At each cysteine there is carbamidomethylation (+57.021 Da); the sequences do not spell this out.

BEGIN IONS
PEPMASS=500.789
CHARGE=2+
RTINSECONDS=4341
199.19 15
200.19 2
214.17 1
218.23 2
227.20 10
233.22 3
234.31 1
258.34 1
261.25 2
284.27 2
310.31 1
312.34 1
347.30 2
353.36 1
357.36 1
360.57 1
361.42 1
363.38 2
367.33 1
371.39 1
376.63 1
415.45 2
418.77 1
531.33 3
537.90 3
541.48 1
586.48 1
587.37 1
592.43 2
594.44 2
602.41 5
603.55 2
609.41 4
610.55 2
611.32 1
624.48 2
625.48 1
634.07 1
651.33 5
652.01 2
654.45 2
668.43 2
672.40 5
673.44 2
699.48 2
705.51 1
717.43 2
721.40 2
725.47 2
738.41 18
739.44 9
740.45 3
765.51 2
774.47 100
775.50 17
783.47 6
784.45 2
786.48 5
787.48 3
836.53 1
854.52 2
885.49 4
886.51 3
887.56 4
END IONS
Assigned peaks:
199.19 a2
227.20 b2
347.30 y3
531.33 y5
602.41 y6
603.55 y6+i
717.43 y7
774.47 y8
775.50 y8+i
887.56 y9
Peptide call: LIGDAALAEK
Match probability: 99%
PTMs: none | Chemical formula: C44H77N11O15 | Calculated monoisotopic mass: 999.5601 Da | Intensity explained: 54% | Cleavages seen: 6 of 9 | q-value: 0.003 | From protein: Phosphoglycerol transferase (Bd2574, Q6MK39) | Position in protein: 521-530 | Species: Bdellovibrio bacteriovorus | Order not fixed by the main ion series: A6-L7, A8-K10

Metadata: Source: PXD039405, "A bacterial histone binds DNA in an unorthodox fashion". Experimental condition: organism: Bdellovibrio bacteriovorus; material: cells; extract: sucrose gradient top fraction (soluble cytosolic proteins); method: LTQ Orbitrap Velos, CID, 120 min stepped gradient. Digestion: trypsin. Fragmentation | CID. Low-resolution MS/MS; allow 0.5 m/z on fragment masses.